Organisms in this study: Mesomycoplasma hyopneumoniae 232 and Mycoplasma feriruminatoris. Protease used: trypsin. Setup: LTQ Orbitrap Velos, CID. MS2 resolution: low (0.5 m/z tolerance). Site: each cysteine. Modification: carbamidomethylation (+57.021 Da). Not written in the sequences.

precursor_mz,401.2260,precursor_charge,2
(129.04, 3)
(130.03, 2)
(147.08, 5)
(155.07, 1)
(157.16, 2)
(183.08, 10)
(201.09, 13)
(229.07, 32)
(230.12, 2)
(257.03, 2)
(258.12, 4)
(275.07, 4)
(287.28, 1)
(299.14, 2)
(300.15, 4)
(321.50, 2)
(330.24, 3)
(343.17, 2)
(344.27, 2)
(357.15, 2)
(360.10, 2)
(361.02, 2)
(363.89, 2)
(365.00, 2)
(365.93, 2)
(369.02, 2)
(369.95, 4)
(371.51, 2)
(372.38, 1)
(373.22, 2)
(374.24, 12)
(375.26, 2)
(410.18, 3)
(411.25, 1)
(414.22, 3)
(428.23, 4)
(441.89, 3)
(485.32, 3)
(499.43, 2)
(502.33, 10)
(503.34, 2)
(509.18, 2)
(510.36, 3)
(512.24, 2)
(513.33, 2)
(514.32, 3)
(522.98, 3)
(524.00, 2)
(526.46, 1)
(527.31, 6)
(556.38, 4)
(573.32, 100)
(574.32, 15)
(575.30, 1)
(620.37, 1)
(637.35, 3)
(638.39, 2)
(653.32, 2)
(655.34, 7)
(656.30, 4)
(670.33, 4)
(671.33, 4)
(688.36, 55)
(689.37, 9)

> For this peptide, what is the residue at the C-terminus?
Lysine, written K.

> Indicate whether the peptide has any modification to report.
The answer is no.

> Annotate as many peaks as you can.
147.08 y1; 201.09 a2; 229.07 b2; 258.12 y2-NH3; 275.07 y2; 300.15 b3; 357.15 y3-NH3; 374.24 y3; 375.26 y3 isotope; 410.18 b4-H2O; 428.23 b4; 485.32 y4-NH3; 502.33 y4; 503.34 y4 isotope; 509.18 b5-H2O; 527.31 b5; 556.38 y5-NH3; 573.32 y5; 574.32 y5 isotope; 637.35 b6-H2O; 655.34 b6; 656.30 b6 isotope; 670.33 y6-H2O; 688.36 y6; 689.37 y6 isotope

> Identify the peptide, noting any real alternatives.
IDAQVQK
Confidence: 0.99

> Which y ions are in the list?
y1, y2, y3, y4, y5 and y6.